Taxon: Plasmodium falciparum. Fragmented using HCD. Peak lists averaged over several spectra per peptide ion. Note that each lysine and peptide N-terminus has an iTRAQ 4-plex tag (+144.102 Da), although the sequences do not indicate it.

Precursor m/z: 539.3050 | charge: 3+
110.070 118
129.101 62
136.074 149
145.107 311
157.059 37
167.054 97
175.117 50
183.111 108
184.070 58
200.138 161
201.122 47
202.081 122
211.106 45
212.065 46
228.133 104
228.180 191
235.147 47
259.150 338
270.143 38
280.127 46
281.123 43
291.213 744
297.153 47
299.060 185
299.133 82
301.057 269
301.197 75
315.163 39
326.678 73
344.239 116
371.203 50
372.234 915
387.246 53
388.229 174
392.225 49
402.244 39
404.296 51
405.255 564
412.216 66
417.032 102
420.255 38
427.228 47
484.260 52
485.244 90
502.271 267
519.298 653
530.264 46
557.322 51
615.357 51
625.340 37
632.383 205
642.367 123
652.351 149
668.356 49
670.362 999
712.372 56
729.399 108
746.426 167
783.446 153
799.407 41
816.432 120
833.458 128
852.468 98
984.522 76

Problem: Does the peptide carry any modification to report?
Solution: No, there is none to report.

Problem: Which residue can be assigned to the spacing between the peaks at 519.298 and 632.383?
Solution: That is a gap of 113.085, so it matches leucine or isoleucine (L/I) (residue mass 113.084).

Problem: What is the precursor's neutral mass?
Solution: 1614.893 Da, calculated as (m/z − 1.00728) × 3.

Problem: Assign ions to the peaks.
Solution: 291.21 y1; 405.26 y2; 519.30 y3; 632.38 y4; 746.43 y5; 833.46 y6; 259.15 b1; 372.23 b2; 670.36 b5; 783.45 b6; 984.52 b8; 387.25 y2-H2O; 388.23 y2-NH3; 502.27 y3-NH3; 615.36 y4-NH3; 729.40 y5-NH3; 816.43 y6-NH3; 652.35 b5-H2O; 852.47 b7-H2O; 344.24 a2; 642.37 a5; 183.11 int LS-H2O; 184.07 int SN-H2O; 200.14 int NL-CO; 201.12 int LS; 202.08 int SN; 228.13 int NL; 281.12 int PSN-H2O; 297.15 int SNL-H2O; 299.13 int PSN; 315.16 int SNL; 412.22 int LPSN; 145.11 cleaved tag

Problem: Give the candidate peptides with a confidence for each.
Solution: NLPSNLSNLNNK (99%)

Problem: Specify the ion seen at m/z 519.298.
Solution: You are looking at y3 at m/z 519.298, which corresponds to the last 3 residues (NNK), charge 1+.

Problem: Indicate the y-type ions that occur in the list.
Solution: y1, y2, y3, y4, y5 and y6.